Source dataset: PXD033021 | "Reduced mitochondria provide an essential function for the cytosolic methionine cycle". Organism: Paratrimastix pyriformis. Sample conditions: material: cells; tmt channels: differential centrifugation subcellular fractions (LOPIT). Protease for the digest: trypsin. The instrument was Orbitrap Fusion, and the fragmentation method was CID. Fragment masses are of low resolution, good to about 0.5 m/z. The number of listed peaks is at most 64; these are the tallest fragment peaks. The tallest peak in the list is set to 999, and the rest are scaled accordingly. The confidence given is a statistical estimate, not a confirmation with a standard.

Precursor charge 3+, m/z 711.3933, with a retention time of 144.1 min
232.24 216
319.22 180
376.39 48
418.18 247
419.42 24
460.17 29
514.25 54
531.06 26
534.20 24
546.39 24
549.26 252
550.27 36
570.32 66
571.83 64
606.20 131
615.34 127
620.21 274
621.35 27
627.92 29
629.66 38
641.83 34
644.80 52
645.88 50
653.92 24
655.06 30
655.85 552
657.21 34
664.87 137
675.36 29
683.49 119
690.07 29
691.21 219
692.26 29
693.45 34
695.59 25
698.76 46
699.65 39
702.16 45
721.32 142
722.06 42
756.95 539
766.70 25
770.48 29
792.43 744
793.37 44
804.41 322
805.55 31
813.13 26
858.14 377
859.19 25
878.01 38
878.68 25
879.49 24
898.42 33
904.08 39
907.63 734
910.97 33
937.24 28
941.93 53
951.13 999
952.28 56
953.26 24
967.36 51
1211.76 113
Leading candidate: (+229.16)-QVLLSQEDSVLAAMVSGR, probability 0.99
PTMs: a TMT 6/10/11-plex tag on the N-terminus
Molecular formula: C88[13C]4H159N24[15N]O30S
Calculated mass: 2131.1510 Da
Explained intensity: 83%
Bonds covered: 11 of 17
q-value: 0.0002
Residues whose order the peaks leave open: Q1-L3, Q6-S9, G17-R18
Fragment ions: 951.13 -> b16(2+); 792.43 -> b13(2+); 907.63 -> b15(2+); 655.85 -> b10-H2O(2+); 756.95 -> b12(2+); 858.14 -> b14(2+); 804.41 -> y8; 620.21 -> y6; 549.26 -> y5; 418.18 -> y4; 691.21 -> y7; 232.24 -> y2; 319.22 -> y3; 721.32 -> b11(2+); 664.87 -> b10(2+); 606.20 -> b9-H2O(2+); 615.34 -> b9(2+); 683.49 -> b4; 1211.76 -> b9-H2O; 570.32 -> b3; 550.27 -> y5+i; 805.55 -> y8+i; 692.26 -> y7+i; 770.48 -> b5; 621.35 -> y6+i